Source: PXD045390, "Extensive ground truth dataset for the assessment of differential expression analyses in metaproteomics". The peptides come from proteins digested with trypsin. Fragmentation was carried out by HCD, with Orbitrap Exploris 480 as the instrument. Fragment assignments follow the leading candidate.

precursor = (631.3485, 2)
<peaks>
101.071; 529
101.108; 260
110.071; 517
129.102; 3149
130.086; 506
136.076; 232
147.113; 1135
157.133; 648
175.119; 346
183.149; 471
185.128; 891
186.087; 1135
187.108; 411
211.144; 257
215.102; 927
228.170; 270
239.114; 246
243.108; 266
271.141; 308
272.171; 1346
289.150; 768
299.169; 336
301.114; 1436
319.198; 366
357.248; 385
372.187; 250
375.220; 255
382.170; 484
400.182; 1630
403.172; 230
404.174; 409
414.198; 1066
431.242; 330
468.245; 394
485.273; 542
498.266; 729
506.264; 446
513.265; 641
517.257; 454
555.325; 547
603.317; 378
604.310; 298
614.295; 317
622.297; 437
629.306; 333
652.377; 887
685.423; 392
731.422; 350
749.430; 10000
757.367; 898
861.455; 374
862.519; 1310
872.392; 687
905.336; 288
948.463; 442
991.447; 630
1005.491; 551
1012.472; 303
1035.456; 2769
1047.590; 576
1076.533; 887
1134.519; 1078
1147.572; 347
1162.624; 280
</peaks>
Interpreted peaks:
749.430 y7
129.102 y1-H2O
400.182 b4
301.114 internal-DGQ
862.519 y8
186.087 internal-GQ
147.113 y1
414.198 internal-DGQL
215.102 b2
652.377 y6
513.265 b5
1047.590 y10
555.325 y5
485.273 a5
101.071 imm. Q
110.071 imm. H
130.086 y1-NH3
382.170 b4-H2O
183.149 internal-LP-CO
187.108 a2
319.198 y3
731.422 y7-H2O
299.169 internal-GQL
431.242 internal-PPHV
1162.624 y11
101.108 imm. K
211.144 internal-LP
375.220 y7++
372.187 a4
Peptide: VDGQLPPHVTAK (confidence 99%)
Formula: C56H92N16O17
Monoisotopic mass: 1260.6826 Da
Matched intensity: 61%
Bonds covered: 8 of 11
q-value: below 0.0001
Protein: 3-isopropylmalate dehydratase large subunit (leuC, Q1MAJ9)
Location: 173-184
Species: Rhizobium johnstonii
Precursor neutral mass: 1260.682 Da